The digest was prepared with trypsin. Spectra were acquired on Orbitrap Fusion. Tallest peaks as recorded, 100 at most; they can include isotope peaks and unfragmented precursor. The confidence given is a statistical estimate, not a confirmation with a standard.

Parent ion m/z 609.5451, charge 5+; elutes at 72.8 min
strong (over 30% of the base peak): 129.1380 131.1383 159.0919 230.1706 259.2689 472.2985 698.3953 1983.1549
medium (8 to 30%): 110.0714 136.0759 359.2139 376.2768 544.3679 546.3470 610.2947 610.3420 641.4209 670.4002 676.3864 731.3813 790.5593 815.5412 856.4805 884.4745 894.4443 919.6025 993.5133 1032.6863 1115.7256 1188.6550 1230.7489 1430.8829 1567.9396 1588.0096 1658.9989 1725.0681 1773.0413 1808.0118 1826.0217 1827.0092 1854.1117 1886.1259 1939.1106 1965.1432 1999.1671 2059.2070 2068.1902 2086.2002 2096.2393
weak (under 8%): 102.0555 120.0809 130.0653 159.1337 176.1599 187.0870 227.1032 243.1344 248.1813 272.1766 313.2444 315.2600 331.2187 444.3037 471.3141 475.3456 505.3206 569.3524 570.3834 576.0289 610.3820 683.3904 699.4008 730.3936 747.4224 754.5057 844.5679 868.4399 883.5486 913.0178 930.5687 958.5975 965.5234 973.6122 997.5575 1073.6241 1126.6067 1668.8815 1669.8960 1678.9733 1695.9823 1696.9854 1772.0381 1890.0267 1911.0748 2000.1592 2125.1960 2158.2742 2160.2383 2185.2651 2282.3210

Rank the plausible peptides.
[TMT6plex]-ELPEWIEEHK[TMT6plex]DM[Oxidation]LEGK[TMT6plex]K[TMT6plex]
Probability correct: 0.99

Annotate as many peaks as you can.
102.06 → imm. E
110.07 → imm. H
129.14 → reporter
131.14 → reporter
159.09 → imm. W
230.17 → cleaved tag
331.22 → a(1)
359.21 → b(1)
376.28 → y(1)
444.30 → a(2)
472.30 → b(2)
569.35 → b(3)
670.40 → a(4)
698.40 → b(4)
699.40 → b(4)+i
790.56 → y(3)
856.48 → a(5)
884.47 → b(5)
919.60 → y(4)
997.56 → b(6)
1032.69 → y(5)
1115.73 → y(6)-CH4SO
1126.61 → b(7)
1230.75 → y(7)-CH4SO
1588.01 → y(8)-CH4SO
1725.07 → y(9)-CH4SO
1772.04 → y(9)-NH3
1854.11 → y(10)-CH4SO
1983.15 → y(11)-CH4SO
2096.24 → y(12)-CH4SO
2160.24 → y(12)
2282.32 → y(13)-CH4SO

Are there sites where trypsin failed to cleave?
The count is 2, after K10 and K16.